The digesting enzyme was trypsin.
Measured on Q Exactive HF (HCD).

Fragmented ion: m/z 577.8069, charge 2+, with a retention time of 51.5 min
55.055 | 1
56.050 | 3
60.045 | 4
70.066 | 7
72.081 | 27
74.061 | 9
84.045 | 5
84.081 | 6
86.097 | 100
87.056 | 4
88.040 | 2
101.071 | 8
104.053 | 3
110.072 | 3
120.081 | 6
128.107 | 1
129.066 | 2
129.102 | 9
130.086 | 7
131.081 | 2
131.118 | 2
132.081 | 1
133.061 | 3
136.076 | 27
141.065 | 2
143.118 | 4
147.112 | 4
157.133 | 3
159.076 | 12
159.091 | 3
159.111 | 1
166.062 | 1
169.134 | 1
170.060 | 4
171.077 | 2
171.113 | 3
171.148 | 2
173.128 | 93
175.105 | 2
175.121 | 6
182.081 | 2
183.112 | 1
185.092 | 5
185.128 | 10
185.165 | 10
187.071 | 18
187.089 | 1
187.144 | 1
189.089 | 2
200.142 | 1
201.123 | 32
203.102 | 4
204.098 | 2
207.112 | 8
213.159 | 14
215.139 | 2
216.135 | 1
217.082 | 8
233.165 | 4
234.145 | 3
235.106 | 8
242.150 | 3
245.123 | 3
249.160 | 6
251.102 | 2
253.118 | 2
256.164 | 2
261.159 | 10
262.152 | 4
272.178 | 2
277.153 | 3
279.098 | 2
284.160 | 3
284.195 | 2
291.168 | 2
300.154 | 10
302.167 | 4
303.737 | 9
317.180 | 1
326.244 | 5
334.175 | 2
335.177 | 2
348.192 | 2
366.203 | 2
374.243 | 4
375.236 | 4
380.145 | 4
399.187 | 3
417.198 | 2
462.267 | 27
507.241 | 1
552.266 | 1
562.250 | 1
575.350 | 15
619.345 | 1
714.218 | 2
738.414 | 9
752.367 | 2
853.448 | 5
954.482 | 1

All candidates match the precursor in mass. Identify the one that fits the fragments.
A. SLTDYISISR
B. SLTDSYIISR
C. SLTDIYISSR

Answer: A

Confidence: confident, 99%
Ion assignments: 60.045 = a1 | 74.061 = Imm-T | 86.097 = Imm-L/I | 88.040 = Imm-D | 136.076 = Imm-Y | 173.128 = a2 | 175.121 = y1 | 183.112 = b2-H2O | 187.144 = internal LT-CO | 189.089 = internal TD-CO | 201.123 = b2 | 215.139 = internal LT | 217.082 = internal TD | 245.123 = y2-NH3 | 249.160 = internal YI-CO | 251.102 = internal DY-CO | 262.152 = y2 | 277.153 = internal YI | 279.098 = internal DY | 284.160 = b3-H2O | 302.167 = b3 | 375.236 = y3 | 380.145 = internal TDY | 399.187 = b4-H2O | 417.198 = b4 | 462.267 = y4 | 562.250 = b5-H2O | 575.350 = y5 | 738.414 = y6 | 853.448 = y7 | 954.482 = y8